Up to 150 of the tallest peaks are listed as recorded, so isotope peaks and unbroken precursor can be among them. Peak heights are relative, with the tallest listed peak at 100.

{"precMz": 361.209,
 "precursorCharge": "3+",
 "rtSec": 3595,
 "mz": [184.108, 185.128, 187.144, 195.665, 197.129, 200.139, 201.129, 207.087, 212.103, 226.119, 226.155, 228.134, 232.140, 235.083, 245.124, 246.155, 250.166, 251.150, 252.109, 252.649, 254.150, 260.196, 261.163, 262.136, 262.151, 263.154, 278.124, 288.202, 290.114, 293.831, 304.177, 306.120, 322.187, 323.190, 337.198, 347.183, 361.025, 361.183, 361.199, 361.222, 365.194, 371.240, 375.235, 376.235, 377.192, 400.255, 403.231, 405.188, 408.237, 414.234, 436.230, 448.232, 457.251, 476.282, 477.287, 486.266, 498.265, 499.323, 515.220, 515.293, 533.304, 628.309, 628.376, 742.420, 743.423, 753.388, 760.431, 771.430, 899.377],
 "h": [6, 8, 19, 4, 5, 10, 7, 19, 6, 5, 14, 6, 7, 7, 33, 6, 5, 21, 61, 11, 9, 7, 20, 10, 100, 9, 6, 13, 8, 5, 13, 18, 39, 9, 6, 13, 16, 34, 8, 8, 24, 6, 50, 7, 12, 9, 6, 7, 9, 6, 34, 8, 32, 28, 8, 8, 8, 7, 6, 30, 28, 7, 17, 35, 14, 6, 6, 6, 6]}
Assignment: AIHNIGTISR (high, 99%)
Mods: none; Monoisotopic mass: 1080.6040 Da; Matched intensity: 59%; Bond coverage: 7 of 9; Protein: Glycosyl transferase, group 1 family protein (CT0839, Q8KE51); Residues: 306-315; Taxon: Chlorobaculum tepidum; Stretches of unproven order: A1-I2, S9-R10
Assigned peaks: {"262.151": "y2", "252.109": "internal HN", "375.235": "y3", "322.187": "b3", "742.420": "y7-H2O", "436.230": "b4", "245.124": "y2-NH3", "515.293": "y5-H2O", "476.282": "y4", "533.304": "y5", "365.194": "internal IHN", "251.150": "internal IH", "628.376": "y6-H2O", "743.423": "y7-H2O M+1", "304.177": "b3-H2O", "200.139": "internal NI-CO", "263.154": "y2 M+1", "254.150": "y7+++", "408.237": "a4", "323.190": "b3 M+1", "185.128": "b2", "477.287": "y4 M+1", "376.235": "y3 M+1", "760.431": "y7", "228.134": "internal NI"}

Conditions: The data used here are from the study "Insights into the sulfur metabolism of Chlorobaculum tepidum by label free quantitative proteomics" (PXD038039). This sample is of Chlorobaculum tepidum TLS origin. Digest: trypsin. Fragmentation was carried out by HCD.